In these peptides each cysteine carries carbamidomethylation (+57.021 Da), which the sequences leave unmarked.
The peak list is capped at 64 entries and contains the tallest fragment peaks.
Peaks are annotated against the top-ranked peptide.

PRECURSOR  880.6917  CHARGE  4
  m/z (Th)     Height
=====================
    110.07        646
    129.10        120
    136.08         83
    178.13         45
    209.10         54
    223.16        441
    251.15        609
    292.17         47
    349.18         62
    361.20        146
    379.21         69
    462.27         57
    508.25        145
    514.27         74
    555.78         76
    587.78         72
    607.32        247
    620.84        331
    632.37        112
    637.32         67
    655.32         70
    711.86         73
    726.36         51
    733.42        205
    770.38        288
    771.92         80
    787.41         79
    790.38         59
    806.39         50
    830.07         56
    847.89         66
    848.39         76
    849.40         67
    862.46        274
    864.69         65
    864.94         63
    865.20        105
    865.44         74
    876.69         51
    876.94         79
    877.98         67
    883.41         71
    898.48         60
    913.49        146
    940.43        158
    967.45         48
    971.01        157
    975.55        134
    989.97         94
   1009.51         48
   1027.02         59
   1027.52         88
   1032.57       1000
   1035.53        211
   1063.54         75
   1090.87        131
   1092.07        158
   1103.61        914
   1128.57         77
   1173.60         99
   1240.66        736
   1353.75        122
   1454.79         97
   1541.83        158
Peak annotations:
  349.18 y3
  462.27 y4
  632.37 y6
  733.42 y7
  862.46 y8
  975.55 y9
  1032.57 y10
  1103.61 y11
  1240.66 y12
  620.84 y12^2+
  1353.75 y13
  1454.79 y14
  1541.83 y15
  877.98 y17^2+
  913.49 y18^2+
  971.01 y19^2+
  1035.53 y20^2+
  1092.07 y21^2+
  1173.60 y22^2+
  251.15 b2
  379.21 b3
  508.25 b4
  607.32 b5
  770.38 b6
  898.48 b7
  1027.52 b8
  514.27 b8^2+
  587.78 b9^2+
  790.38 b12^2+
  847.89 b13^2+
  883.41 b14^2+
  940.43 b15^2+
  989.97 b16^2+
  806.39 b20^3+
  830.07 b21^3+
  1027.02 y20-NH3^2+
  361.20 b3-H2O
  1009.51 b8-H2O
  223.16 a2
  864.69 prec-CH4SO^4+
  209.10 internal HA
  292.17 internal YK
  110.07 immonium H
  136.08 immonium Y
  848.39 b13^2+ 13C
  864.94 prec-CH4SO^4+ 13C
  865.20 prec-CH4SO^4+ 13C2
  865.44 prec-CH4SO^4+ 13C3
Leading candidate: HLQEVYKEM[+15.9949]YLEDANVSTIHAGLETGIISSR
Confidence: 0.99
Molecular formula: C153H243N41O52S
Calculated monoisotopic mass: 3518.7351 Da
Explained intensity: 88%
Residues whose order the peaks leave open: H1-L2, G26-I27, S29-R31

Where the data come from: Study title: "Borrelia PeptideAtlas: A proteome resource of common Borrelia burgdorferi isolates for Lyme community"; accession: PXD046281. This sample is of Borreliella burgdorferi origin. Sample details: run type: fraction series; strain: B31-5A4; extract: total proteome, high pH reversed-phase fractionation; fraction: fraction 5.